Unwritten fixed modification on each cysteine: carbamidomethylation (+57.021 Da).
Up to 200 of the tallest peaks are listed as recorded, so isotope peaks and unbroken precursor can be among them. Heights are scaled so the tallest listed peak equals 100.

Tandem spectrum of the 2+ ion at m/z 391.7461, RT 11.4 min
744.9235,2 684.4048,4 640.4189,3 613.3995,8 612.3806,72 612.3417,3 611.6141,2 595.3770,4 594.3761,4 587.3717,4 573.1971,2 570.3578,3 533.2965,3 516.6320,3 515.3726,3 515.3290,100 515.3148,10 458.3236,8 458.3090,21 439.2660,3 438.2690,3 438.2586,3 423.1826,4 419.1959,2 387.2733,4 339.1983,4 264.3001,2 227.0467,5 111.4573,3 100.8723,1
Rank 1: AVPGAIVR (confidence 98%)
Molecular formula: C35H63N11O9
Calculated monoisotopic mass: 781.4810 Da
Mass error: -4.3 ppm
Observed mass: 781.478 Da
Labelled peaks: 515.3290 y5; 612.3806 y6; 458.3090 y4; 387.2733 y3; 438.2690 internal-PGAIV

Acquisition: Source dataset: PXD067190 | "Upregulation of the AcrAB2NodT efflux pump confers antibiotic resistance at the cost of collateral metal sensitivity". Organism(s): Caulobacter vibrioides. The digest was prepared with trypsin. Which instrument? timsTOF Pro.